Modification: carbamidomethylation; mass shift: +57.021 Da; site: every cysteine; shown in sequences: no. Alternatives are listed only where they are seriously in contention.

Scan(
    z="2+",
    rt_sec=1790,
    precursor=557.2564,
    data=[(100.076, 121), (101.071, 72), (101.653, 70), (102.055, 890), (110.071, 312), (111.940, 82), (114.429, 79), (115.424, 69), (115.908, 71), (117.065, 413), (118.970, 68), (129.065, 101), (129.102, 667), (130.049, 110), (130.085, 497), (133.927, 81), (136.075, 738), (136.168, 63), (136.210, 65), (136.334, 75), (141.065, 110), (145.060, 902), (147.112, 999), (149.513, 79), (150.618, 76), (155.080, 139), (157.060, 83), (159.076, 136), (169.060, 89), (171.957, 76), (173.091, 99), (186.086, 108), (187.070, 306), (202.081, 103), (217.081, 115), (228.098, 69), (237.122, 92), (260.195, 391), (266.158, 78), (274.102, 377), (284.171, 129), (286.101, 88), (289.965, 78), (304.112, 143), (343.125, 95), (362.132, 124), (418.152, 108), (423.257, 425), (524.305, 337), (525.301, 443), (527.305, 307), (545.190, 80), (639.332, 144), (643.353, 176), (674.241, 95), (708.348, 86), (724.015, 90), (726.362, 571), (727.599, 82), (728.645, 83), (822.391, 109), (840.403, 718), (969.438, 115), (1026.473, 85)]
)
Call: SGENSDTYLK 0.99
PTMs: none | Theoretical neutral mass: 1112.4986 Da | Cleavages seen: 9 of 9 | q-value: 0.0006 | Source protein: glutamine synthetase (Bm13752, A0A4E9F1V3) | Location: 73-82 | Protein's organism: Brugia malayi | Precursor neutral mass: 1112.498 Da | Order not shown by the fragments: none
Marked peaks: 102.055 Imm-E; 117.065 a2; 129.102 y1-18; 130.085 y1-17; 136.075 Imm-Y; 145.060 b2; 147.112 y1; 159.076 int. GE-28; 169.060 int. GE-18; 187.070 int. GE; 202.081 int. NS; 217.081 int. DT; 260.195 y2; 274.102 b3; 286.101 int. SDT-18; 304.112 int. SDT; 418.152 int. NSDT; 423.257 y3; 524.305 y4; 639.332 y5; 708.348 y6-18; 726.362 y6; 822.391 y7-18; 840.403 y7; 969.438 y8; 1026.473 y9

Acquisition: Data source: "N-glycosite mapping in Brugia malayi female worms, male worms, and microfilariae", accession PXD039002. The sample is from Brugia malayi. Recorded for this sample: material: whole worms; time: adult female; treatment: PNGase F deglycosylation in 18O water; extract: total tryptic peptides (no enrichment). The proteins underwent trypsin digestion. Spectra from Q Exactive, fragmentation method HCD.